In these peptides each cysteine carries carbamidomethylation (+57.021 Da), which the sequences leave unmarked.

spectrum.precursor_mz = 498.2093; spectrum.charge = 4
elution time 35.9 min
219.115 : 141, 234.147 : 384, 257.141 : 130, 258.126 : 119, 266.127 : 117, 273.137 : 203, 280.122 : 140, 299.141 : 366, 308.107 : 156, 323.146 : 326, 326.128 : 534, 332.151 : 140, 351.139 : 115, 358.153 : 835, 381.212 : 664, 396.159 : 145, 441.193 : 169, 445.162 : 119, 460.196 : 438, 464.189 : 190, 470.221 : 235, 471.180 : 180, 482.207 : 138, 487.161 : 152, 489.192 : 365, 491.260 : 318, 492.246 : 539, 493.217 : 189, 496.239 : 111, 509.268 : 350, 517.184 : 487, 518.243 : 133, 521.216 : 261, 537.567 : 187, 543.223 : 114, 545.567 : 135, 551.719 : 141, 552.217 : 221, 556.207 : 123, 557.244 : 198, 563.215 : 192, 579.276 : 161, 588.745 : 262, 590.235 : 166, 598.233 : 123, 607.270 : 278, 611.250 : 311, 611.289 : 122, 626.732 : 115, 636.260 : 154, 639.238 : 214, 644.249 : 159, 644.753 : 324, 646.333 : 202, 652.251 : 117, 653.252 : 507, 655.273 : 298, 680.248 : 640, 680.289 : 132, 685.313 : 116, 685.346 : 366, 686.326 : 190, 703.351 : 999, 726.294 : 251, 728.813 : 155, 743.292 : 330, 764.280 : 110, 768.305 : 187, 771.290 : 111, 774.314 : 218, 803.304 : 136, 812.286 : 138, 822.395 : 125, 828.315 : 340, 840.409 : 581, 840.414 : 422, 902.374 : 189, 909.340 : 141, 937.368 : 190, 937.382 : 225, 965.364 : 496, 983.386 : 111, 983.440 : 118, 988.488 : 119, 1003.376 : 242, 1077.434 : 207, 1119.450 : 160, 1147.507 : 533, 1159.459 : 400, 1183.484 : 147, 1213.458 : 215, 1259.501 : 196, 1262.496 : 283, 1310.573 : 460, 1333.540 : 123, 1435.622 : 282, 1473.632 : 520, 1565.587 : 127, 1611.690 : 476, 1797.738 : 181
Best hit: (+27.99)-YMGHYYCFHGHQFSK
Certainty: 0.80
Not ruled out: something else (0.20)
Precursor neutral mass: 1988.808 Da
Peak identities: {"703.351": "y(6)", "358.153": "internal GHY", "381.212": "y(3)", "680.248": "b(5)", "840.409": "y(7)", "492.246": "y(4)-NH3", "326.128": "internal MGH", "1147.507": "y(9)", "1473.632": "y(11)", "517.184": "b(4)", "1310.573": "y(10)", "234.147": "y(2)", "685.346": "y(6)-H2O", "489.192": "a(4)", "509.268": "y(4)", "323.146": "internal GHQ", "491.260": "y(4)-H2O", "521.216": "internal GHYY", "646.333": "y(5)", "464.189": "internal HYY", "686.326": "y(6)-NH3", "537.567": "y(12)^3", "728.813": "y(11)-NH3^2", "487.161": "internal YYC", "822.395": "y(7)-H2O", "445.162": "internal CFH", "652.251": "a(5)"}

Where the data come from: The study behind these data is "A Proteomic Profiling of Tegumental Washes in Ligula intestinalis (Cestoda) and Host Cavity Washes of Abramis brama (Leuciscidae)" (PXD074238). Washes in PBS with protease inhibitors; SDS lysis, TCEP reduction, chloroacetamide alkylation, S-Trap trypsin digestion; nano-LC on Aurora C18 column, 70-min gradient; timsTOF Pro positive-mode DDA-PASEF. Conditions of this sample: extract: PBS wash with protease inhibitors. The proteins were cleaved with trypsin. Measurements were performed with timsTOF Pro as the instrument.